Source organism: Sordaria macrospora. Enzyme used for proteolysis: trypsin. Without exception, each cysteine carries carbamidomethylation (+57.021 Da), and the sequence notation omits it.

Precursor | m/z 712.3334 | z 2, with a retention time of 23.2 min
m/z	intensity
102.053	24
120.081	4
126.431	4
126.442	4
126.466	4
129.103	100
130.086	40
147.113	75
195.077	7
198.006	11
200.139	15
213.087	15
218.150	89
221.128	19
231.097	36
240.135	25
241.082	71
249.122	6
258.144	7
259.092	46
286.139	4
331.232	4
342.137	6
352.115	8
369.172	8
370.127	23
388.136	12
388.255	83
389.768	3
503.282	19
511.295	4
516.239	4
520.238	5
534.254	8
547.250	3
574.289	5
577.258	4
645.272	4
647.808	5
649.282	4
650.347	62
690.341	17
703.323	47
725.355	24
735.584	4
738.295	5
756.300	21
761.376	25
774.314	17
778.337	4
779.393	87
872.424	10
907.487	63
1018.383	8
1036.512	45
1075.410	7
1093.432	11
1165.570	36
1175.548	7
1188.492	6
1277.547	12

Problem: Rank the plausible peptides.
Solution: EEEEKEFDGLAK
Confidence in the match: 99%

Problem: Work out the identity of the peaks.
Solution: {"120.081": "Imm-F", "129.103": "y1-H2O", "130.086": "y1-NH3", "147.113": "y1", "200.139": "y2-H2O", "218.150": "y2", "231.097": "a2", "240.135": "internal EK-H2O", "241.082": "b2-H2O", "258.144": "internal EK", "259.092": "b2", "286.139": "internal DGL", "331.232": "y3", "370.127": "b3-H2O", "388.136": "b3", "388.255": "y4", "503.282": "y5", "520.238": "internal KEFD", "534.254": "internal EKEF", "574.289": "y10-H2O(2+)", "645.272": "b5", "647.808": "y11(2+)", "650.347": "y6", "703.323": "precursor-H2O(2+)", "756.300": "b6-H2O", "761.376": "y7-H2O", "774.314": "b6", "779.393": "y7", "907.487": "y8", "1075.410": "b9-H2O", "1093.432": "b9", "1165.570": "y10", "1188.492": "b10-H2O", "1277.547": "b11"}

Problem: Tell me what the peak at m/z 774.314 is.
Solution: Peak m/z 774.314 -> b6: the first 6 residues (EEEEKE), charge 1+.